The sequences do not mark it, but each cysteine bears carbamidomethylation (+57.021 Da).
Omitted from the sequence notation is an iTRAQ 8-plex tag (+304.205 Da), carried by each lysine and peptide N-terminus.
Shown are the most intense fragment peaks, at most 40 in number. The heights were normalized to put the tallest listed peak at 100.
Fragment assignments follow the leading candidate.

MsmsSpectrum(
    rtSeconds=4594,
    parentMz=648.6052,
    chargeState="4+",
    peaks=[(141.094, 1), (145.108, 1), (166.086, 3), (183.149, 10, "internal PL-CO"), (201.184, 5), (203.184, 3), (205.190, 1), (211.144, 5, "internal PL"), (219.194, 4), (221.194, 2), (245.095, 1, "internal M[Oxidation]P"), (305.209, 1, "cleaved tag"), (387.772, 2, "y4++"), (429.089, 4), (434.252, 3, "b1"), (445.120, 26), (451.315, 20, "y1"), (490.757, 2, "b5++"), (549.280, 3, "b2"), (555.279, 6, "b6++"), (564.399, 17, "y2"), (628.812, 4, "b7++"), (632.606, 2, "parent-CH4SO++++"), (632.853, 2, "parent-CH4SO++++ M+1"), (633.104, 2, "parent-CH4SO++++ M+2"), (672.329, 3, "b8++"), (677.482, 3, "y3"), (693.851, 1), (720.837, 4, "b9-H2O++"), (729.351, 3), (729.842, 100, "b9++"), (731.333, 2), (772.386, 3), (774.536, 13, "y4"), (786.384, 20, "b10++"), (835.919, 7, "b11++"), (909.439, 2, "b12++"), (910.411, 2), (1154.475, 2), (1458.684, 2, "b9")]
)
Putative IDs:
1. EDRFQEFSDIVM[Oxidation]PLIK (0.99)
Formula: C103[13C]14H187N27[15N]2O34S
Calculated mass: 2590.3926 Da
Precursor mass error: -0.4 ppm
Matched intensity: 79%
Backbone bonds with an ion: 13 of 15
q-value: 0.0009
Residues whose order the peaks leave open: R3-Q5

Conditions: The sample was prepared from Rattus rattus. The sample was digested using trypsin. Instrument used: LTQ Orbitrap Velos. Fragmentation used: HCD.